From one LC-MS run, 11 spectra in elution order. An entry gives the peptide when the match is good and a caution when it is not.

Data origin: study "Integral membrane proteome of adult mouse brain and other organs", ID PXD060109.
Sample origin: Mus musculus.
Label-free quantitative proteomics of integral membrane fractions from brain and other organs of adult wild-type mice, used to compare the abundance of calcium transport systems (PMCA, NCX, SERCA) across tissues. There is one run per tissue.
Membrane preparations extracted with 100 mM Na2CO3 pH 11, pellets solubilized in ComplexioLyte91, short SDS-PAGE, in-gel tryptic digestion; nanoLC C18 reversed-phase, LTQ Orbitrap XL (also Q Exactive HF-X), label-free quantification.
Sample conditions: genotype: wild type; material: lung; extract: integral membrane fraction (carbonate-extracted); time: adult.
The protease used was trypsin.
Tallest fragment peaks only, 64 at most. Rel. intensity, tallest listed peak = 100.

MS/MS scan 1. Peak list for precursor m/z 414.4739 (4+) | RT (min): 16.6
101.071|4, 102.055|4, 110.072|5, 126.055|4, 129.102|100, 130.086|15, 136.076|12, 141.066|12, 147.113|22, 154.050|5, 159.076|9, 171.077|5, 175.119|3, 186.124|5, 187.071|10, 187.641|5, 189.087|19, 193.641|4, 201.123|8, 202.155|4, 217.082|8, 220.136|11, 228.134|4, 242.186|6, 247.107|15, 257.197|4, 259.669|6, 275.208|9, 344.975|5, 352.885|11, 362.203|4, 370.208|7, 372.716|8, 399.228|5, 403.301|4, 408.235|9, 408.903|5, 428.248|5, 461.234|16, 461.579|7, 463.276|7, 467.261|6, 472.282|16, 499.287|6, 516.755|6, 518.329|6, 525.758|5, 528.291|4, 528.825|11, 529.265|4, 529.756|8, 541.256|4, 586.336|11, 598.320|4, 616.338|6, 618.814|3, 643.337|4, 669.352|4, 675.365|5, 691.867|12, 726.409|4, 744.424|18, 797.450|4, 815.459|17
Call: SGKPPLQNN(+0.98)EKEGKK, probability 25% or SGKPPLQN(+0.98)NEKEGKK, probability 25% or SGKPPLQ(+0.98)NNEKEGKK, probability 10% or something else, probability 40%
Annotation, assuming the first: {"imm. Q": 101.071, "imm. E": 102.055, "y(1)-H2O": 129.102, "y(1)-NH3": 130.086, "y(1)": 147.113, "y(2)-H2O": 257.197, "y(2)": 275.208, "b(4)": 370.208, "y(12)(3+)": 461.579, "b(5)": 467.261, "y(9)-H2O(2+)": 529.265, "y(9)-NH3(2+)": 529.756, "y(11)(2+)": 643.337, "y(12)(2+)": 691.867}

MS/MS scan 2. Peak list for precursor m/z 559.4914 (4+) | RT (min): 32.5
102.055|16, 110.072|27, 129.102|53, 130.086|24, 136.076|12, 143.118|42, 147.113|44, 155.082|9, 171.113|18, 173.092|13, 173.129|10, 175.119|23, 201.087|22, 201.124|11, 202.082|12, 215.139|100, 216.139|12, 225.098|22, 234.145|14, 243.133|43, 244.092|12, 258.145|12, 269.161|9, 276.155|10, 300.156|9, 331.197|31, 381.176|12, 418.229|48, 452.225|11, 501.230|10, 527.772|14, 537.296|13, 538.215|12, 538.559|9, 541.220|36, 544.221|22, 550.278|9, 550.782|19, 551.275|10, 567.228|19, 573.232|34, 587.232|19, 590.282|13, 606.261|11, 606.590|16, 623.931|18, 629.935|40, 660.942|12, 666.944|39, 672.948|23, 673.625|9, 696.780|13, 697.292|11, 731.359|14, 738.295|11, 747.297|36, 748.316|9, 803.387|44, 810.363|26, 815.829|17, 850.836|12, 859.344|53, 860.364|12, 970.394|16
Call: LEAVSH(+57.02)TSDMHC(+57.02)GYGDSPSK, probability 15% or LEAVSHTSDMH(+57.02)C(+57.02)GYGDSPSK, probability 15% or (+57.02)-LEAVSHTSDMHC(+57.02)GYGDSPSK, probability 5% or something else, probability 65%
Annotation, assuming the first: {"imm. E": 102.055, "imm. H": 110.072, "y(1)-H2O": 129.102, "y(1)-NH3": 130.086, "imm. Y": 136.076, "y(1)": 147.113, "a(2)": 215.139, "y(2)": 234.145, "b(2)": 243.133, "internal-AVS": 258.145, "internal-EAV": 300.156, "y(3)": 331.197, "y(4)": 418.229, "internal-AVSH(+57.02)": 452.225, "y(6)": 590.282, "y(8)": 810.363, "y(15)-H2O(2+)": 859.344, "y(9)": 970.394}

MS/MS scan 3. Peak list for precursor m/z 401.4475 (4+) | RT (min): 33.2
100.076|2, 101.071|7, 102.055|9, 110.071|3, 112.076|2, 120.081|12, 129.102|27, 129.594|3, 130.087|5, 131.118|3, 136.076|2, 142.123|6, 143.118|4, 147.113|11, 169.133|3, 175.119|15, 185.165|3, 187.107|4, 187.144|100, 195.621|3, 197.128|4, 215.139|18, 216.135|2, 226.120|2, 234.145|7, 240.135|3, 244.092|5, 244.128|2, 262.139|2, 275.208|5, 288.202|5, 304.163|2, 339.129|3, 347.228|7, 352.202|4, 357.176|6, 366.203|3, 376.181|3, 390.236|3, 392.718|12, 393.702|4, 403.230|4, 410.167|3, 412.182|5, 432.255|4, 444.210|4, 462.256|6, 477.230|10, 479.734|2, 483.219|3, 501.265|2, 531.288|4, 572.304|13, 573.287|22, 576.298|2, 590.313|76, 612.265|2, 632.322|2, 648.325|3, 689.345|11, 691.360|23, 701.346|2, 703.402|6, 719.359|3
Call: none found

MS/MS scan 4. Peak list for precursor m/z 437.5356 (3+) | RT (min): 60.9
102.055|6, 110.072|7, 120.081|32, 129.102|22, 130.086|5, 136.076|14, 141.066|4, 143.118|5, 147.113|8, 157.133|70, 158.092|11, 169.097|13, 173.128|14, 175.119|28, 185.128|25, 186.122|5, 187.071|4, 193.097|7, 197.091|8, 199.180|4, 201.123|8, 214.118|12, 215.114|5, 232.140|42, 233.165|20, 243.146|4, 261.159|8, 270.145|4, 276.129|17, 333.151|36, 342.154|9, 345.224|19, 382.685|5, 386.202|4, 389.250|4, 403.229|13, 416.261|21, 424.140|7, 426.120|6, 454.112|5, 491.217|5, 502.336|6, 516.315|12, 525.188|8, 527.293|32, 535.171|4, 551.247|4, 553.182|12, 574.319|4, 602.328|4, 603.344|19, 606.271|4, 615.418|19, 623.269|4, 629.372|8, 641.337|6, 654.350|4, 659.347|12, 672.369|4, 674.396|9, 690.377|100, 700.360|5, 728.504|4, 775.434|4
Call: VNADEVGGEALGR with an aluminium ion in place of three protons (+23.958 Da); the site is not settled, probability 90%
Annotation: {"imm. E": 102.055, "y(1)-NH3": 158.092, "y(1)": 175.119, "a(2)": 186.122, "b(2)-NH3": 197.091, "b(2)": 214.118, "y(2)-NH3": 215.114, "y(2)": 232.140, "y(3)": 345.224, "y(4)": 416.261, "b(4)": 424.140, "internal-NAD(+23.96)E": 454.112, "a(5)": 525.188, "y(5)-H2O": 527.293, "b(5)-H2O": 535.171, "b(5)": 553.182, "y(6)": 602.328, "y(7)-H2O": 641.337, "y(7)": 659.347}

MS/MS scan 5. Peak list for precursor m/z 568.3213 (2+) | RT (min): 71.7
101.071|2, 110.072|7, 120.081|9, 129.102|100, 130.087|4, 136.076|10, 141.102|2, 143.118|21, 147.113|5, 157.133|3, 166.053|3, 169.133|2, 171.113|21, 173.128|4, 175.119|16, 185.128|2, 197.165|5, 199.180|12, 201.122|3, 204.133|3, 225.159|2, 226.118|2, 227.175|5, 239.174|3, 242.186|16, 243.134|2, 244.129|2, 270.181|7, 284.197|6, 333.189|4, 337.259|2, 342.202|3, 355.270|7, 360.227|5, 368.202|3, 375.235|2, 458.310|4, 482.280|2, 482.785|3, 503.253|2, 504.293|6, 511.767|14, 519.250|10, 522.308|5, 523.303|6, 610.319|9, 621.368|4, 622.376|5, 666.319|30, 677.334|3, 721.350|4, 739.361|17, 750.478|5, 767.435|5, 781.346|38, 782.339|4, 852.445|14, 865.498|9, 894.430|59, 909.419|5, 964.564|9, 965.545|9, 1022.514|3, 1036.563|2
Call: VAIIESYK(+27.99)GK, probability 90%
Annotation: {"y(1)-H2O": 129.102, "y(1)-NH3": 130.087, "imm. Y": 136.076, "a(2)": 143.118, "y(1)": 147.113, "b(2)": 171.113, "y(2)": 204.133, "b(3)": 284.197, "y(3)": 360.227, "y(5)": 610.319, "y(6)-H2O": 721.350, "y(6)": 739.361, "y(7)": 852.445, "y(9)": 1036.563}

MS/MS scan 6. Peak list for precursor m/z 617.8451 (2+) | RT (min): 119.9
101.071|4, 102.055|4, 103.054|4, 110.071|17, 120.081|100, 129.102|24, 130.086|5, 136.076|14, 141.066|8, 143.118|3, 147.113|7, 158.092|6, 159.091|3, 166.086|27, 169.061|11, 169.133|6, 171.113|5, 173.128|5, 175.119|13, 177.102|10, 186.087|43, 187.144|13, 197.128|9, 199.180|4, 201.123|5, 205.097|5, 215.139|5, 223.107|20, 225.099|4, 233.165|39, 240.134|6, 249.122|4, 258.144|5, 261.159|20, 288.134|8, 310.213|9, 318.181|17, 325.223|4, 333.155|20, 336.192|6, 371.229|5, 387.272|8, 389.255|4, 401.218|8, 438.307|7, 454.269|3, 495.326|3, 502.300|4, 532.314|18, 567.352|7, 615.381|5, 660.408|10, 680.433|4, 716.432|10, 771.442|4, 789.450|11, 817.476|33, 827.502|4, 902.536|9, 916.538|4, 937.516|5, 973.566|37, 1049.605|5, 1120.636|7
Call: ANFLEKPVLGF, probability 99%
Annotation: {"imm. E": 102.055, "imm. F": 120.081, "a(2)": 158.092, "y(1)": 166.086, "b(2)-NH3": 169.061, "b(2)": 186.087, "y(2)-H2O": 205.097, "y(2)": 223.107, "internal-PVL": 310.213, "y(3)-H2O": 318.181, "internal-KPV": 325.223, "b(3)": 333.155, "y(3)": 336.192, "internal-LEK": 371.229, "internal-KPVL": 438.307, "internal-EKPV": 454.269, "y(5)": 532.314, "y(6)": 660.408, "y(7)-H2O": 771.442, "y(7)": 789.450, "y(8)": 902.536, "y(9)": 1049.605}

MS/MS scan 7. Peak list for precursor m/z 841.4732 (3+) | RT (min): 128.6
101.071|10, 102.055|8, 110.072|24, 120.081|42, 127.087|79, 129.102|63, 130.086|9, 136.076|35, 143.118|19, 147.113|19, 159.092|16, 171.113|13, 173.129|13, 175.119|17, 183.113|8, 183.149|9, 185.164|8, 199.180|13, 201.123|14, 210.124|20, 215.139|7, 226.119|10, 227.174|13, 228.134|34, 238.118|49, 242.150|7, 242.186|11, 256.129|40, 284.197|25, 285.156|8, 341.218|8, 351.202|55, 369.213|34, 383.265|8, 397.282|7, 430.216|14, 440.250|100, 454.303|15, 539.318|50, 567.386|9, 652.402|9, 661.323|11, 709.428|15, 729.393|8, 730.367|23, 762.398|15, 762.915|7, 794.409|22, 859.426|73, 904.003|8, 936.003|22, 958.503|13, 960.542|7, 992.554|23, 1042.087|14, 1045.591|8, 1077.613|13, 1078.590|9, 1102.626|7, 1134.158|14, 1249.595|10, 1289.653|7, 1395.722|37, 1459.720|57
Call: TLPQVSPKTPPPMAPK(+14.02)TPPPTTPK, probability 30% or TLPQVSPK(+14.02)TPPPMAPKTPPPTTPK, probability 5% or something else, probability 65%
Annotation, assuming the first: {"imm. Q": 101.071, "y(1)-H2O": 129.102, "y(1)-NH3": 130.086, "y(1)": 147.113, "b(2)": 215.139, "a(3)": 284.197, "internal-PK(+14.02)T": 341.218, "y(7)(2+)": 369.213, "b(4)": 440.250, "b(5)": 539.318, "b(15)-H2O(2+)": 762.915, "y(19)(2+)": 992.554, "y(20)(2+)": 1042.087}

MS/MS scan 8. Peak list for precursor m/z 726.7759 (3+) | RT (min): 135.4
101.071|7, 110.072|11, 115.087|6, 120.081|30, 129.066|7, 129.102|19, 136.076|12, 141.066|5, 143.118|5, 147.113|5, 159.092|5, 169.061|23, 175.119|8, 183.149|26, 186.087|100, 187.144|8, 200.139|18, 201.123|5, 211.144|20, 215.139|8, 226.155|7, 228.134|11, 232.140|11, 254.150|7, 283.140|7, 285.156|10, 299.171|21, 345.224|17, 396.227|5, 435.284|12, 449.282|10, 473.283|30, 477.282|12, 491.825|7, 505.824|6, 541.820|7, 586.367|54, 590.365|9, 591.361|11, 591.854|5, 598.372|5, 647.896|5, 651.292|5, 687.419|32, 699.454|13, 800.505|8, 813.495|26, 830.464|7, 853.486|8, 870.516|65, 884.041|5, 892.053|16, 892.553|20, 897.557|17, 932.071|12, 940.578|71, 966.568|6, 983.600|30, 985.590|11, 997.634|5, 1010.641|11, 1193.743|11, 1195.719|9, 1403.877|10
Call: no peptide assigned

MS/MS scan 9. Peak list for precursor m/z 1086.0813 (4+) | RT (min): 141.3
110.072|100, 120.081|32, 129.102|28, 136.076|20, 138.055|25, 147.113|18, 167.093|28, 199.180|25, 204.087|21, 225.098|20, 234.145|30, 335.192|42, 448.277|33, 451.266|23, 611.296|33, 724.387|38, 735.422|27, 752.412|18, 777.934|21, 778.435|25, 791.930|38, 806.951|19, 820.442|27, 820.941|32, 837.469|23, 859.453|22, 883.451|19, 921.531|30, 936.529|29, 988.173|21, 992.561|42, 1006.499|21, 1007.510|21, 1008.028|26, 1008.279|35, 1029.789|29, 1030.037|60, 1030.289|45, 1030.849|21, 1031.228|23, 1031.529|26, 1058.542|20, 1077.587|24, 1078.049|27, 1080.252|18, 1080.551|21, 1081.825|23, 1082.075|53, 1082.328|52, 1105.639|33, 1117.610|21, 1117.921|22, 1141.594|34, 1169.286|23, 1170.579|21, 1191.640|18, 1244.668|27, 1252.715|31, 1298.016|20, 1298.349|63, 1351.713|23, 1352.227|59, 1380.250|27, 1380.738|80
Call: LLSHC(+57.02)LLVTLASHHPADFTPAVH(+57.02)ASLDKFLASVSTVLTSK, probability 10% or LLSHC(+57.02)LLVTLASHHPADFTPAVH(+57.02)ASLDKFIASVSTVLTSK, probability 10% or LLSHC(+57.02)LLVTLASHHPADFTPAVHASLDK(+57.02)FLASVSTVLTSK, probability 10% or something else, probability 70%
Annotation, assuming the first: {"imm. H": 110.072, "imm. F": 120.081, "y(1)-H2O": 129.102, "y(1)": 147.113, "a(2)": 199.180, "y(2)": 234.145, "y(3)": 335.192, "y(4)": 448.277, "b(4)": 451.266, "b(5)": 611.296, "b(6)": 724.387, "y(7)": 735.422, "b(14)(2+)": 791.930, "b(7)": 837.469, "y(9)": 921.531, "b(8)": 936.529, "y(10)": 992.561, "parent-NH3(4+)": 1081.825, "parent-NH3(4+)+i": 1082.075, "parent-NH3(4+)+2i": 1082.328, "y(11)": 1105.639, "b(21)(2+)": 1141.594, "y(12)": 1252.715}

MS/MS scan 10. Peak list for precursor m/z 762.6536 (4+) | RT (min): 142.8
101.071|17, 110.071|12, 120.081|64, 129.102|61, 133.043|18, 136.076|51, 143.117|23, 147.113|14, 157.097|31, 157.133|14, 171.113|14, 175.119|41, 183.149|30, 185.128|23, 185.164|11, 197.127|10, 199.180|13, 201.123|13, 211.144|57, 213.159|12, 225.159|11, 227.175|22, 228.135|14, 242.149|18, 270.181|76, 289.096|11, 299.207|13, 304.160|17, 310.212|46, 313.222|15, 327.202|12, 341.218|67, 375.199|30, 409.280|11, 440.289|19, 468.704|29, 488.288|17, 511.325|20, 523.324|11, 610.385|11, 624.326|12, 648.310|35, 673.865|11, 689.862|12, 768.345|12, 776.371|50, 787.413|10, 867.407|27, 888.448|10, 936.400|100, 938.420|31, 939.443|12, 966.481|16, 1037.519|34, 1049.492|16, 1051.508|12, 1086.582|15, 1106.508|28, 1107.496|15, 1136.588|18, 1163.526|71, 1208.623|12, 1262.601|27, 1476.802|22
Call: unknown

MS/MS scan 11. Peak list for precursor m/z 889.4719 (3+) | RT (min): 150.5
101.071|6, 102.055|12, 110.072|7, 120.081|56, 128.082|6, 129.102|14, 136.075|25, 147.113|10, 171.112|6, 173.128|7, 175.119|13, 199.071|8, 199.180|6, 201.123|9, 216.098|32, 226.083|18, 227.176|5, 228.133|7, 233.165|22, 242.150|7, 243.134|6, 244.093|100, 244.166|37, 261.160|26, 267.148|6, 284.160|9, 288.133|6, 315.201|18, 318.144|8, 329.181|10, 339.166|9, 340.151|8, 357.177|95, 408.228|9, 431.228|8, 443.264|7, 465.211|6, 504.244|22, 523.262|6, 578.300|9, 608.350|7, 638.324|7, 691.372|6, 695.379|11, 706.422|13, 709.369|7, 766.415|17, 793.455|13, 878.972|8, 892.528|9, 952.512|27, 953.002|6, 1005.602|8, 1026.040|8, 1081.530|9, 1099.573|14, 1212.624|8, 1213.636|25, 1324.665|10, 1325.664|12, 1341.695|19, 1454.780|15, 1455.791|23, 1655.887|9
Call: NELFLFFTSILQNFSVASH(+57.02)VAPK, probability 75% or something else, probability 25%
Annotation: {"imm. Q": 101.071, "imm. E": 102.055, "imm. H": 110.072, "imm. F": 120.081, "y(1)-H2O": 129.102, "y(1)": 147.113, "internal-VA": 171.112, "internal-SI-CO": 173.128, "internal-IL-CO": 199.180, "internal-SI": 201.123, "a(2)": 216.098, "b(2)-H2O": 226.083, "internal-IL": 227.176, "internal-LF-CO": 233.165, "internal-LQ": 242.150, "internal-EL": 243.134, "b(2)": 244.093, "y(2)": 244.166, "internal-LF": 261.160, "y(3)": 315.201, "a(3)": 329.181, "b(3)-H2O": 339.166, "b(3)-NH3": 340.151, "b(3)": 357.177, "internal-FLF": 408.228, "b(4)": 504.244, "y(5)": 608.350, "y(6)": 695.379, "y(7)": 766.415, "y(9)": 952.512, "b(9)-H2O": 1081.530, "y(10)": 1099.573, "b(10)": 1212.624, "y(11)": 1213.636, "y(12)-NH3": 1324.665, "y(12)-NH3+i": 1325.664, "y(12)": 1341.695, "y(13)": 1454.780, "y(13)+i": 1455.791}